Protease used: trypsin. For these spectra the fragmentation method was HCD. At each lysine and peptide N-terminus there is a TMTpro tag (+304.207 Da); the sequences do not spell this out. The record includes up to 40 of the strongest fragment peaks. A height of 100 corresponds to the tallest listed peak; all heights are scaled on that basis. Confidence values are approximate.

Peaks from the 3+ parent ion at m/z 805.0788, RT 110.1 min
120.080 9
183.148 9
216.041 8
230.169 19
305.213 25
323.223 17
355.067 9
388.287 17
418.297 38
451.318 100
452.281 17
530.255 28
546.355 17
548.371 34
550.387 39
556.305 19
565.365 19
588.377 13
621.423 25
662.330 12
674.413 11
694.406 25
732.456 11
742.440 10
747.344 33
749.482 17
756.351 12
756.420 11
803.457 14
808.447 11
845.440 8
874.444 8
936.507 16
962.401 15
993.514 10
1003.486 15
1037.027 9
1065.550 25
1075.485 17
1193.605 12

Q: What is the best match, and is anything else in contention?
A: FLENQEQEY(ph)VQAVK
How sure: 0.99

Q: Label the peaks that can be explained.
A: [(120.080, "Imm-F"), (216.041, "Imm-Y(ph)"), (305.213, "tag ion"), (451.318, "y1+"), (452.281, "b1+"), (550.387, "y2+"), (565.365, "b2+"), (621.423, "y3+"), (694.406, "b3+"), (732.456, "y4-NH3+"), (749.482, "y4+"), (808.447, "b4+"), (936.507, "b5+"), (1065.550, "b6+"), (1193.605, "b7+")]

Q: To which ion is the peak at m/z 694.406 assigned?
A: m/z 694.406 is identified as b3+, representing the first 3 residues (FLE), charge 1+.

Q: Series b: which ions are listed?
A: b1, b2, b3, b4, b5, b6 and b7.

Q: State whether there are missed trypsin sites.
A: None.